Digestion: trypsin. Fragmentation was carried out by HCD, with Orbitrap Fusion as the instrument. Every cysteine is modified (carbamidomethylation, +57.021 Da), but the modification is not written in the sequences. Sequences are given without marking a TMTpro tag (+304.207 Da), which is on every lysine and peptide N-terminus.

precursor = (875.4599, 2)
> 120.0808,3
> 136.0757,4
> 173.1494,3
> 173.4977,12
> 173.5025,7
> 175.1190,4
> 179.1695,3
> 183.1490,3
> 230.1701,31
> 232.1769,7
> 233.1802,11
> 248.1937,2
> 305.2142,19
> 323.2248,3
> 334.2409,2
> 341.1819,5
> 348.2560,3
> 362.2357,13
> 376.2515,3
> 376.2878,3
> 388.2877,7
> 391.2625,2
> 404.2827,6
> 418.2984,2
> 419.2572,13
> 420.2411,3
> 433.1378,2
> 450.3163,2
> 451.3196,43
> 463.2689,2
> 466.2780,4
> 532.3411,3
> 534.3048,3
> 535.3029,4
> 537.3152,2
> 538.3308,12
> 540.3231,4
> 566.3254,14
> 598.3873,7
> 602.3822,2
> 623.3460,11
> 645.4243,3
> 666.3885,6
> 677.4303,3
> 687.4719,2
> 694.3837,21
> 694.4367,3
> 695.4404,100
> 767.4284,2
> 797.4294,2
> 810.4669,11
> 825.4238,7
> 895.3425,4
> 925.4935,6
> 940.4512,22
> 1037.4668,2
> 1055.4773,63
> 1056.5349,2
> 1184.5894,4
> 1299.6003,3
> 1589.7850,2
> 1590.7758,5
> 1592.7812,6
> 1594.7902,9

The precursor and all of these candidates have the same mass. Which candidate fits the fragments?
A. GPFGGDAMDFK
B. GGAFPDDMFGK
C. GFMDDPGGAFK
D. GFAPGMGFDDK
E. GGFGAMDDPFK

The peptide is GGFGAMDDPFK (E). b and y ions matched: 4 for A, 4 for B, 4 for C, 4 for D and 16 for E.

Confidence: confident, 99%
Labelled peaks:
- immonium F, 120.08
- intact tag, 305.21
- a1, 334.24
- b1, 362.24
- a2, 391.26
- b2, 419.26
- AMDD internal, 433.14
- y1, 451.32
- a3, 538.33
- b3, 566.33
- y2, 598.39
- b4, 623.35
- a5, 666.39
- y3-18, 677.43
- b5, 694.38
- y3, 695.44
- a6, 797.43
- y4, 810.47
- b6, 825.42
- y5, 925.49
- b7, 940.45
- b8-18, 1037.47
- b8, 1055.48
- y6, 1056.53
- y8, 1184.59
- b10, 1299.60